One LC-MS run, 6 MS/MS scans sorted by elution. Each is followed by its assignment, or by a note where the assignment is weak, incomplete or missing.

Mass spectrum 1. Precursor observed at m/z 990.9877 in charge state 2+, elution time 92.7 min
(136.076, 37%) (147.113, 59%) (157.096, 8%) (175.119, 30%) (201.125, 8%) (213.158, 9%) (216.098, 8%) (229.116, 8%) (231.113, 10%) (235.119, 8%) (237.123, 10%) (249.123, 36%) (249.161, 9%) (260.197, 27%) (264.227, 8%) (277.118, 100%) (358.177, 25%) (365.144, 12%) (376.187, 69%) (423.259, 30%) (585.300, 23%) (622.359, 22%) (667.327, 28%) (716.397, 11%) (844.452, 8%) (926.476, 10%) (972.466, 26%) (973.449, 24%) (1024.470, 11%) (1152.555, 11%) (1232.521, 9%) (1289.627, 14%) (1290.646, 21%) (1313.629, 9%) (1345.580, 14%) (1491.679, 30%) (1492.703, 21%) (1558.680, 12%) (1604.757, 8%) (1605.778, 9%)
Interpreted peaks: 147.11 y1, 260.20 y2, 423.26 y3, 667.33 y5, 1024.47 y8, 1152.56 y9, 1289.63 y10, 1491.68 y12, 1604.76 y13, 277.12 b2, 376.19 b3, 1313.63 b11, 358.18 b3-H2O, 249.12 a2, 213.16 int(VI), 229.12 int(LD), 136.08 imm Y
Peptide: EFVISDHKELDEDYIK selected as M+1 (99%)

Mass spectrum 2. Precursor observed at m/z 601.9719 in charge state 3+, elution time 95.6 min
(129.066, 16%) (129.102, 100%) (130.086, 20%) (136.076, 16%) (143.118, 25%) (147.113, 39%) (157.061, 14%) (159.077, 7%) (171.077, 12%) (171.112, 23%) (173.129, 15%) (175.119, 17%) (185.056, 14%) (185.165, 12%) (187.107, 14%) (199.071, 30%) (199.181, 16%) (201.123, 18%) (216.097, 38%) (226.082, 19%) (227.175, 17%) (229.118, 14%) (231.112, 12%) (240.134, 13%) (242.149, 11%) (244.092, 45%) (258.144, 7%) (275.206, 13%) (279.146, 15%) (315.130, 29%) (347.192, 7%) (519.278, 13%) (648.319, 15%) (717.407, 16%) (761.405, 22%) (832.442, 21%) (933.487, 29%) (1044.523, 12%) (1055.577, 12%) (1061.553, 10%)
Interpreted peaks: 147.11 y1, 275.21 y2, 519.28 y4, 648.32 y5, 761.41 y6, 832.44 y7, 933.49 y8, 1061.55 y9, 244.09 b2, 315.13 b3, 129.10 y1-H2O, 130.09 y1-NH3, 1044.52 y9-NH3, 226.08 b2-H2O, 216.10 a2, 143.12 int(AV-CO), 171.11 int(AV), 173.13 int(SL-CO), 201.12 int(SL), 229.12 int(VQ[+0.9840]), 240.13 int(EK-H2O), 242.15 int(LQ), 258.14 int(EK)
Peptide: NEAVQ[+0.9840]SLQTAIEDEKK (50%); alternatively NEAVQSLQTAIEDEKK selected as M+1 (35%)

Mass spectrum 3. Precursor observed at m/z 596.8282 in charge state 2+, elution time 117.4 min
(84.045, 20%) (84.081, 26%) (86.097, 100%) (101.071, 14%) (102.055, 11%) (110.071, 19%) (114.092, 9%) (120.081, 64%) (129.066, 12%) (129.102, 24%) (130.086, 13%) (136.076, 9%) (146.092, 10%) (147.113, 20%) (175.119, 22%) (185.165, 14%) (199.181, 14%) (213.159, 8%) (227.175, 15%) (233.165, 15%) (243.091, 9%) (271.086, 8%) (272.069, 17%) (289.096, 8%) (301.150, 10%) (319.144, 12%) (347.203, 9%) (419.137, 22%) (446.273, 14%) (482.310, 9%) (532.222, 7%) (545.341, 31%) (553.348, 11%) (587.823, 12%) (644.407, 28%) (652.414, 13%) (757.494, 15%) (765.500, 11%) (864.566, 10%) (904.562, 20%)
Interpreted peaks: 175.12 y1, 347.20 y3, 446.27 y4, 545.34 y5, 644.41 y6, 757.49 y7, 904.56 y8, 289.10 b2, 271.09 b2-H2O, 272.07 b2-NH3, 419.14 b3-NH3, 532.22 b4-NH3, 101.07 a1, 587.82 precursor-H2O++, 185.17 int(LV-CO), 213.16 int(LV), 84.05 imm Q-NH3, 86.10 imm L/I, 120.08 imm F
Peptide: QC[+57.0215]FLVVVATR (99%)

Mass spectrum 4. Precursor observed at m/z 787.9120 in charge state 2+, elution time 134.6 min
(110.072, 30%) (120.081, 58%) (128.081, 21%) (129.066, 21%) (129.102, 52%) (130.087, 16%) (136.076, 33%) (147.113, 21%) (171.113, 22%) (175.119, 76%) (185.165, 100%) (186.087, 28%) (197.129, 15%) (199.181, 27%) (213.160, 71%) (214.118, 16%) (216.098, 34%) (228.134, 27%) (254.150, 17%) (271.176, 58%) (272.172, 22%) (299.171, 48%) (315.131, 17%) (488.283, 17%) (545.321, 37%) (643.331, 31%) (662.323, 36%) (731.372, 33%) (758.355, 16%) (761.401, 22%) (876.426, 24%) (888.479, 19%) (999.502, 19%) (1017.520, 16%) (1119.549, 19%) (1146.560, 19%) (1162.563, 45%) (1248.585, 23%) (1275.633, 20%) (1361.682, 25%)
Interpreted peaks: 175.12 y1, 272.17 y2, 643.33 y5, 758.36 y6, 999.50 y8, 1162.56 y9, 129.07 b2, 186.09 b3, 299.17 b4, 271.18 a4, 228.13 int(GGL), 110.07 imm H, 136.08 imm Y
Peptide: AGGLIYQLDHYAPR selected as M+1 (99%)

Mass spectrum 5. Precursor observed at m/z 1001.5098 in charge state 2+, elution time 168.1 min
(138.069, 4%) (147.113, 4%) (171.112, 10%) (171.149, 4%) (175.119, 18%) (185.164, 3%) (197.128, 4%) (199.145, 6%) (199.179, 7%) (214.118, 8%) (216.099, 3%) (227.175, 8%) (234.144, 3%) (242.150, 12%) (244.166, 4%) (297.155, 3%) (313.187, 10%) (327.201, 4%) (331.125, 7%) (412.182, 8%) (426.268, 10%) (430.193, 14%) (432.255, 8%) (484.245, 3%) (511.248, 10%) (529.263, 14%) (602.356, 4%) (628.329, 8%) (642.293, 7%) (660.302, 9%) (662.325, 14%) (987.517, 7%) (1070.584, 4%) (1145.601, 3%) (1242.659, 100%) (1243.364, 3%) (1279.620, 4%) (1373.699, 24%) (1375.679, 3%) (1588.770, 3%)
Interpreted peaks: 175.12 y1, 432.26 y4, 602.36 y6, 1145.60 y12, 1242.66 y13, 1373.70 y14, 199.15 b2, 313.19 b4, 529.26 b6, 628.33 b7, 1070.58 y11-H2O, 511.25 b6-H2O, 171.15 a2, 171.11 int(GI), 214.12 int(VGG), 216.10 int(GGT), 242.15 int(AGI), 331.13 int(GGTD)
Peptide: VVGGTDVMPGTGAWAGIASVR selected as M+1 (90%)

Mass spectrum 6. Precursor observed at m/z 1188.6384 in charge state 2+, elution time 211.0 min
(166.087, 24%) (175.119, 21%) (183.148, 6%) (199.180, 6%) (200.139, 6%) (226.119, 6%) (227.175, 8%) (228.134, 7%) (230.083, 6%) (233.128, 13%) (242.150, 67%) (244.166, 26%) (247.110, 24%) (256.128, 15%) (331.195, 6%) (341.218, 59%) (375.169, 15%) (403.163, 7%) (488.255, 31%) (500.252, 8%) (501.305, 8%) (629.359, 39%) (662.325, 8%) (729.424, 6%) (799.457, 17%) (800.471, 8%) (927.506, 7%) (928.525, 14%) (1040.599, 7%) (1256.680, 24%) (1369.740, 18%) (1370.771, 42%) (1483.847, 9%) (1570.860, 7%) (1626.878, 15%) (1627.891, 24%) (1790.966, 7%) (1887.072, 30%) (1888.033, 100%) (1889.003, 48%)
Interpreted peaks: 244.17 y2, 331.20 y3, 501.31 y5, 629.36 y7, 799.46 y9, 1040.60 y11, 1256.68 y13, 1626.88 y17, 242.15 b2, 341.22 b3, 488.26 b4, 228.13 int(AVG), 375.17 int(QVM[+15.9949]), 1627.89 y17 M+1
Peptide: IQVM[+15.9949]PYGSILSELQAVGAGLSPK selected as M+2 (98%)

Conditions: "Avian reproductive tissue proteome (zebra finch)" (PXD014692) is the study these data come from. Sample from Taeniopygia guttata. Conditions of this sample: run type: fraction series; extract: RIPA buffer protein extract, SDS-PAGE in-gel tryptic digest. Enzyme: trypsin. The fragmentation method was HCD, and the measurements were made on Q Exactive.